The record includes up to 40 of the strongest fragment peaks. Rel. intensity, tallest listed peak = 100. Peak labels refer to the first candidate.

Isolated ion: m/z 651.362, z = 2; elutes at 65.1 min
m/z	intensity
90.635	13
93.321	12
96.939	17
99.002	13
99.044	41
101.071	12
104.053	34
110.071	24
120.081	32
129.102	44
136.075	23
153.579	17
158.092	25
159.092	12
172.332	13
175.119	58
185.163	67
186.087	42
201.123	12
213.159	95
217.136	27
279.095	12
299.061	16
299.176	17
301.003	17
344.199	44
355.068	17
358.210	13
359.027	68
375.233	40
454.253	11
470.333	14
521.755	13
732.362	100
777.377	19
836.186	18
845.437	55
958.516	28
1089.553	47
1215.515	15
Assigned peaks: 175.119 is y1 +R, 375.233 is y3 +SI, 732.362 is y7, 845.437 is y8 +L, 958.516 is y9 +L, 1089.553 is y10 +M, 213.159 is b2 +IV, 344.199 is b3 +M, 158.092 is y1-NH3, 358.210 is y3-NH3, 185.163 is a2, 186.087 is internal NA, 201.123 is internal SI, 104.053 is Imm-M
Interpretation: IVMLLGNADSIR [99%]
PTMs: none
Formula: C56H100N16O17S
Monoisotopic mass: 1300.7173 Da
Protein: Aspartate--tRNA(Asp/Asn) ligase (aspS, A0A0K2GA72)
Location: 538-549
Neutral mass: 1300.709 Da

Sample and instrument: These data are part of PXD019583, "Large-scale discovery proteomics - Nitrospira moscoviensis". Species: Nitrospira moscoviensis. Recorded for this sample: run type: fraction series; strain: M-1; genome: NZ_CP011801.1; material: cells; medium: NOB mineral salts medium with nitrite; setting: membrane bioreactor, steady state; extract: soluble protein fraction, high pH reversed-phase fractionated; fraction: high pH fraction 8. Protease: trypsin. Instrument for these spectra: Q Exactive.